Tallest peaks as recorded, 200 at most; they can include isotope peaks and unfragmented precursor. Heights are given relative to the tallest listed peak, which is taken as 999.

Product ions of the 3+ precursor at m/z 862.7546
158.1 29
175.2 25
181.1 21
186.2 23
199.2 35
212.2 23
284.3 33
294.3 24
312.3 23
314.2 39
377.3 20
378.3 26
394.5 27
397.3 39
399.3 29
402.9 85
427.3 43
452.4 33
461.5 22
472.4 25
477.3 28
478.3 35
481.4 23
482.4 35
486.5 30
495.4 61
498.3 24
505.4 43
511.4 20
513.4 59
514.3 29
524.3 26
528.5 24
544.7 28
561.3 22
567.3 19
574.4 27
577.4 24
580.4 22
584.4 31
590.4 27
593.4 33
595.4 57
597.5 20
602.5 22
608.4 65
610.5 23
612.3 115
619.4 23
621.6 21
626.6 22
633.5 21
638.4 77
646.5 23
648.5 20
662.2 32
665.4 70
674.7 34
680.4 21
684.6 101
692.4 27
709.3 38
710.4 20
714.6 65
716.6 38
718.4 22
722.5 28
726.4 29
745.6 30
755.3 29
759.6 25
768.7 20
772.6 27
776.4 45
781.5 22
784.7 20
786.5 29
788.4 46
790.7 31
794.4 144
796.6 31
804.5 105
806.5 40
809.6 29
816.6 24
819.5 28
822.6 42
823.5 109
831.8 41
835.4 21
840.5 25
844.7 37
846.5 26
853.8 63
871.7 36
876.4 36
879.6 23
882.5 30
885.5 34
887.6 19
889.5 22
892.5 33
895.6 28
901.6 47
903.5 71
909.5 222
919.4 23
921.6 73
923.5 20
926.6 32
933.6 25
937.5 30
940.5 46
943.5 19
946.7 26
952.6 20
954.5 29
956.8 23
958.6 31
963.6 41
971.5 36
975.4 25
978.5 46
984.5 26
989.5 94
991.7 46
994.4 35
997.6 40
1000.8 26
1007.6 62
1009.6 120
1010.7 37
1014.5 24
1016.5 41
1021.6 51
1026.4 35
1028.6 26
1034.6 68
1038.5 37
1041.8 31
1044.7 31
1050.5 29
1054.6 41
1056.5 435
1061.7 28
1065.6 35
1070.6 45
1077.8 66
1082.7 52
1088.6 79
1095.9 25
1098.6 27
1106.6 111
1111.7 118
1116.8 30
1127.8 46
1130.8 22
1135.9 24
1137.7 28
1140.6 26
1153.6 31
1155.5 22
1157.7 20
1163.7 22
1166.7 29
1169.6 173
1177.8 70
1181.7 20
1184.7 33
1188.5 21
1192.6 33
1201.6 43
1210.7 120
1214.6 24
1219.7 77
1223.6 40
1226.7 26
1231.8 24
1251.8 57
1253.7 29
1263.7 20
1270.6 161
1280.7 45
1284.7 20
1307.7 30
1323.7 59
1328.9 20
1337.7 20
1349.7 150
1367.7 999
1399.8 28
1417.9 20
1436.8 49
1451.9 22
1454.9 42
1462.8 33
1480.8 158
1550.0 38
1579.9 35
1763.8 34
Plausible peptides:
  NAPTDLPNPSVLPTIFDEC(+57.02)QTTR (99%)
Elemental formula: C111H176N30O39S | Error: -0.5 ppm | Intensity explained: 36% | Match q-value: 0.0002 | Observed mass: 2585.242 Da | Residues whose order the peaks leave open: N1-L6, P7-N8, P9-S10
Assignments: 175.2: y1, 377.3: y3, 505.4: y4, 665.4: y5, 794.4: y6, 909.5: y7, 1056.5: y8, 1169.6: y9, 1270.6: y10, 1367.7: y11, 684.6: y11++, 1480.8: y12, 1579.9: y13, 1763.8: y15, 612.3: b6, 823.5: b8, 1007.6: b10, 1106.6: b11, 1219.7: b12, 1417.9: b14, 776.4: y6-H2O, 1038.5: y8-H2O, 1349.7: y11-H2O, 989.5: b10-H2O

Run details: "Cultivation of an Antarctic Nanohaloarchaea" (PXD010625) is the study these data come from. The protease used was trypsin. Measurements were performed with Orbitrap Fusion Lumos as the instrument. Fragment tolerance: 0.5 m/z.